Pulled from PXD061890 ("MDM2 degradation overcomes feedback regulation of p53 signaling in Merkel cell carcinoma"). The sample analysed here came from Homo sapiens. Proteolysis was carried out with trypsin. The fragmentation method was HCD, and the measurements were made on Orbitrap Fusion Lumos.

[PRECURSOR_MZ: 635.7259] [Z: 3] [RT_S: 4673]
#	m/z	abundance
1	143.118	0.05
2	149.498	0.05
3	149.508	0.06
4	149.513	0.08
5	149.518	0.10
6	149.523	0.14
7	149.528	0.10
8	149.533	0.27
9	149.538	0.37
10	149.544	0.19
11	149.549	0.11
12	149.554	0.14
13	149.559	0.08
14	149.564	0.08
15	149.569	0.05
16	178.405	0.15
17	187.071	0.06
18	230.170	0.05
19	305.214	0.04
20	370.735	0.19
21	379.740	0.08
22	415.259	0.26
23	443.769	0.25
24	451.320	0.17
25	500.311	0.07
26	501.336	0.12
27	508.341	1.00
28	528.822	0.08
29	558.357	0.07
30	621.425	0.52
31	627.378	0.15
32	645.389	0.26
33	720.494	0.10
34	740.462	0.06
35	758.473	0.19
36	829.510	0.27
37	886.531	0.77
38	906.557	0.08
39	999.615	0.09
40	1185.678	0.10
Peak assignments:
mz,ion
451.32,y1
508.34,y2
621.43,y3
720.49,y4
906.56,y6
501.34,b2
558.36,b3
645.39,b4
758.47,b5
829.51,b6
886.53,b7
999.62,b8
1185.68,b10
627.38,b4-H2O
740.46,b5-H2O
187.07,int. GE
305.21,cleaved tag
Match: (+304.21)-PVGSLAGIGEVLGK(+304.21)
Certainty: secure
Molecular formula: C74[13C]14H151N17[15N]4O24
Theoretical neutral mass: 1904.1592 Da
Explained intensity: 57%
Bond coverage: 11 of 13
Organism: Homo sapiens
Precursor neutral mass: 1904.156 Da
Stretches of unproven order: P1-V2, G9-E10